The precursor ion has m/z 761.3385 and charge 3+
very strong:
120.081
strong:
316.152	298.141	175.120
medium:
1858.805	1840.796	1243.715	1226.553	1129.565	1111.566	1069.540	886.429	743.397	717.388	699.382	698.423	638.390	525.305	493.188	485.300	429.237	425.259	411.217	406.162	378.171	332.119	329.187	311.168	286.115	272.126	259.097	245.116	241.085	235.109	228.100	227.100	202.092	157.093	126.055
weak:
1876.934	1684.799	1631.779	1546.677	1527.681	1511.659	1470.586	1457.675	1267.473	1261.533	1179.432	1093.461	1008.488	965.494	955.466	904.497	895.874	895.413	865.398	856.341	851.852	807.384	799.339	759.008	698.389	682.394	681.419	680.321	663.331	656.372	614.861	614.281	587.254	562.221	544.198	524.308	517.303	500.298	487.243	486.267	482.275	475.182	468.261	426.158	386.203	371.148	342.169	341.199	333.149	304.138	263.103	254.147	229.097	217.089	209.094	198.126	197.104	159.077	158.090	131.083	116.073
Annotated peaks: 120.081: F immonium, 175.120: y1, 241.085: b2-H2O, 406.162: b3, 485.300: y4, 1858.805: y18-H2O, 698.423: y6, 1111.566: y10-H2O, 259.097: b2, 1129.565: y10, 378.171: a3, 493.188: b4, 895.413: y17^2, 475.182: b4-H2O, 158.090: y1-NH3, 562.221: b5-H2O, 1527.681: y14-NH3, 680.321: y12^2, 468.261: y4-NH3, 341.199: y6-NH3^2, 1684.799: y16-H2O, 1631.779: y15, 807.384: y15-H2O^2
Proposed peptide: (ac)-TDFSSASNADDSTQDGRPGRR, probability 0.90
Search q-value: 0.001 | Species: Corynebacterium glutamicum | Precursor neutral mass: 2280.994 Da

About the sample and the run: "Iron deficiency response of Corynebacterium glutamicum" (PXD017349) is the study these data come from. Species: Corynebacterium glutamicum ATCC 13032. Sample details: strain: ATCC 13032; genotype: wild type; material: cells; medium: glucose minimal medium; time: late exponential phase; treatment: regular iron; dose: 36 µM iron. Peptides were produced with trypsin as the protease. Source instrument: TripleTOF 6600.